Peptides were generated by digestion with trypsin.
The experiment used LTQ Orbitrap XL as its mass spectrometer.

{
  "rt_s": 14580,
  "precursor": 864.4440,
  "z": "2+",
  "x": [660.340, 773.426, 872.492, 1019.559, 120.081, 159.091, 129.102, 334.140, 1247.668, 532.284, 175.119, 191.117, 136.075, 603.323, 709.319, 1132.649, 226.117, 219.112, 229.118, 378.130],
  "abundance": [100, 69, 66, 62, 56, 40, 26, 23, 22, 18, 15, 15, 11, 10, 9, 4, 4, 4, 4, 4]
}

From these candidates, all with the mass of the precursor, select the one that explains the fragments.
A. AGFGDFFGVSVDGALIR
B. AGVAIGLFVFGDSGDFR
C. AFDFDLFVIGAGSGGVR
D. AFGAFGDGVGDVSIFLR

Option C.

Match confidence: 99%
Fragment assignments: 660.340 (y8); 773.426 (y9); 872.492 (y10); 1019.559 (y11); 120.081 (imm F); 334.140 (b3); 1247.668 (y13); 532.284 (y6); 175.119 (y1); 191.117 (a2); 603.323 (y7); 709.319 (b6); 1132.649 (y12); 219.112 (b2); 229.118 (int. DL); 378.130 (int. DFD)